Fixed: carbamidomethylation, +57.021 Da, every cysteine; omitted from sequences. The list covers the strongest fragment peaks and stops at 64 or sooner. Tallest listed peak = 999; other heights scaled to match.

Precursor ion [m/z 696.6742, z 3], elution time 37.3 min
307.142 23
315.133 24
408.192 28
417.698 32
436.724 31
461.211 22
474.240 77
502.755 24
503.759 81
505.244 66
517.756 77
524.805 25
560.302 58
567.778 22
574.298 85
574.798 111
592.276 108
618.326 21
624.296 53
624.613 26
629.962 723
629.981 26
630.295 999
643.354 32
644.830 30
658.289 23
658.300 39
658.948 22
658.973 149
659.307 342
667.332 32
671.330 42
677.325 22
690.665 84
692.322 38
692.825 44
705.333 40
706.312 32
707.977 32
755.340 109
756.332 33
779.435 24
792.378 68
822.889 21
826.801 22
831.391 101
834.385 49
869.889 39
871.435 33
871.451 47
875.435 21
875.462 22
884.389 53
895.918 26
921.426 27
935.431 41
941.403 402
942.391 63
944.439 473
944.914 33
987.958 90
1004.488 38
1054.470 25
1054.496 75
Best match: ISPEHIGHYLGEYSPTCK - 99%
PTMs: only the fixed ones
Precursor mass error: +10.8 ppm
Matched intensity: 77%
Bonds covered: 14 of 17
Protein's organism: Candidatus Lokiarchaeum
Stretches of unproven order: H5-I6, G7-H8, C17-K18
Assignments: 630.295 (y16^3 13C) | 629.962 (y16^3) | 944.439 (y16^2) | 941.403 (y8) | 659.307 (y17^3 13C) | 658.973 (y17^3) | 574.798 (b10^2 13C) | 755.340 (y6) | 592.276 (y5) | 831.391 (y14^2) | 987.958 (y17^2) | 574.298 (b10^2) | 690.665 (p-H2O^3) | 517.756 (b9^2) | 1054.496 (y9) | 792.378 (b14^2) | 505.244 (y4) | 884.389 (y7) | 671.330 (int. PEHIGH) | 935.431 (y16-H2O^2) | 871.435 (b8) | 667.332 (b12^2) | 706.312 (y12^2) | 408.192 (y3) | 895.918 (y15^2) | 307.142 (y2)

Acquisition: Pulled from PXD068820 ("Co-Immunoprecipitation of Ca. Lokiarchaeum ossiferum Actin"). This one is from Candidatus Lokiarchaeum ossiferum. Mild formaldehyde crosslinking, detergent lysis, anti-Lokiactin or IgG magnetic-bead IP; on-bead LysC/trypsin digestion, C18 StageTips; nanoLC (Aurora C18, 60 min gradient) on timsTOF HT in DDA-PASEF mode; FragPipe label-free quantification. Recorded for this sample: material: formaldehyde-crosslinked cell lysate; treatment: anti-Lokiactin antibody pull-down; extract: immunoprecipitation, on-bead digest. Digest: trypsin. Acquired on timsTOF HT.